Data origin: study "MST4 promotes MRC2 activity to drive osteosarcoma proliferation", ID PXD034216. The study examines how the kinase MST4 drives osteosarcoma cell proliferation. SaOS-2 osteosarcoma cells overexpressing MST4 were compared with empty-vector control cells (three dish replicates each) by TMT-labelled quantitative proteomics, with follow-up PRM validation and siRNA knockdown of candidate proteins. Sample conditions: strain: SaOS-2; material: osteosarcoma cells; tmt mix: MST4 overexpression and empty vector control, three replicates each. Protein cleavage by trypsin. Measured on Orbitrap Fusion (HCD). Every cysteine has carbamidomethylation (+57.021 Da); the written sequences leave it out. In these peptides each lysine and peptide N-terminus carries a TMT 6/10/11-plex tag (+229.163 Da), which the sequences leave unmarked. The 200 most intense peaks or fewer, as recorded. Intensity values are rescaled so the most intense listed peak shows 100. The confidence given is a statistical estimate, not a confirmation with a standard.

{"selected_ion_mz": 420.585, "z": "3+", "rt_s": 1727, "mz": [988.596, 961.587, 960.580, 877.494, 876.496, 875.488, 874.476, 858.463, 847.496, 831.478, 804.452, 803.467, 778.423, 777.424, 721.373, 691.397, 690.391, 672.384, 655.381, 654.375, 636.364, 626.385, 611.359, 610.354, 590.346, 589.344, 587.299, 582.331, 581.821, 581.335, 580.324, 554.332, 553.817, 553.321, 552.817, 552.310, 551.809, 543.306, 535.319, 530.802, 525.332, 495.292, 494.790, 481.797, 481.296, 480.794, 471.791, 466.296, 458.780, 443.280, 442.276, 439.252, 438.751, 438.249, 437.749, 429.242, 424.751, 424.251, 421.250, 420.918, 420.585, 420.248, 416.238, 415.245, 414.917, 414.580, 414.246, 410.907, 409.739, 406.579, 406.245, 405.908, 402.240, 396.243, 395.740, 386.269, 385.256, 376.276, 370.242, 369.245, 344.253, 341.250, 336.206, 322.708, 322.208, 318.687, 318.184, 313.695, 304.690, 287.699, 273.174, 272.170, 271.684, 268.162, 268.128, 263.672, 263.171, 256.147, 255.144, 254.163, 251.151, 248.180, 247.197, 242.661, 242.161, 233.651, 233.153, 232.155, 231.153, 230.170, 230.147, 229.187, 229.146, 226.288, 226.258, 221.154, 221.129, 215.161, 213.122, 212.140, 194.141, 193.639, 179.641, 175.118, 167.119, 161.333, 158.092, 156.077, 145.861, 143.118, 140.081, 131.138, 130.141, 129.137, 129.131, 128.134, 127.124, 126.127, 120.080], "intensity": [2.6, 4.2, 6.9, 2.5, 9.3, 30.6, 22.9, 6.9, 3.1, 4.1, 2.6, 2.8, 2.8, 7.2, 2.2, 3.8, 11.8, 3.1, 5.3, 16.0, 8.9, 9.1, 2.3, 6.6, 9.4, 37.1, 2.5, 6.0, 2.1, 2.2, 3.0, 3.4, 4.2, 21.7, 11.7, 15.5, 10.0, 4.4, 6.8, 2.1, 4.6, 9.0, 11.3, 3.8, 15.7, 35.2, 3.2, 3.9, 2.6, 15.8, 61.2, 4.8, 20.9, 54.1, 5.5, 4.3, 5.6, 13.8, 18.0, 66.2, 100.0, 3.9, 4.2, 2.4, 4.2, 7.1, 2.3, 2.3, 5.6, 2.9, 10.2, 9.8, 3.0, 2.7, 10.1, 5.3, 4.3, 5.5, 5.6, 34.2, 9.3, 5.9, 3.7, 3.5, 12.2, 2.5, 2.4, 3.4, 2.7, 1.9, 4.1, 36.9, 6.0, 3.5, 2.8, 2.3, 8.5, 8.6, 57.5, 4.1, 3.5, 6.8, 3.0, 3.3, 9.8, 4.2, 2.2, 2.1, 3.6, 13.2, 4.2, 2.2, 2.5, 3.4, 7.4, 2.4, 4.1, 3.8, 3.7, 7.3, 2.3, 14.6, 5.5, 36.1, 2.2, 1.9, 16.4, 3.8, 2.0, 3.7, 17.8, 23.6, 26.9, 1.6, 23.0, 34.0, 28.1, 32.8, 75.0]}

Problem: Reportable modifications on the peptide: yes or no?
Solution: No modifications to list.

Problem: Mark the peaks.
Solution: y1 +R 175.118; y2 +P 272.170; y3 +I 385.256; y4 +G 442.276; y5 +F 589.344; y6 +T 690.391; y7 +S 777.424; y8 +P 874.476; b1 +R 386.269; b1 2+ 193.639; b2 2+ +P 242.161; b4 2+ +ST 336.206; b5 2+ +F 409.739; b6 +G 875.488; b6 2+ 438.249; b7 2+ +I 494.790; y1-NH3 158.092; y2-NH3 255.144; y6-H2O 672.384; b2-NH3 466.296; b2-NH3 2+ 233.651; b3-NH3 553.321; b4-NH3 654.375; b6-NH3 858.463; b6-H2O 2+ 429.242; a6 847.496; p-H2O 3+ 414.580; p 3+ 420.585; imm(F) 120.080; tag ion 230.170; reporter ion 126.127; reporter ion 127.124; reporter ion 128.134; reporter ion 129.131; reporter ion 129.137; reporter ion 130.141; reporter ion 131.138; b1 2+ 13C 194.141; b2 2+ 13C 242.661; y2-NH3 13C 256.147; y2 13C 273.174; p-H2O 3+ 13C 414.917; p 3+ 13C 420.918; p 3+ 13C2 421.250; b6 2+ 13C 438.751; b6 2+ 13C2 439.252; y4 13C 443.280; b7 2+ 13C 495.292; y5 13C 590.346; b4-NH3 13C 655.381; y6 13C 691.397; y7 13C 778.423; b6 13C 876.496; b6 13C2 877.494

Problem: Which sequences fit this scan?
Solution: RPSTFGIPR
Match confidence: secure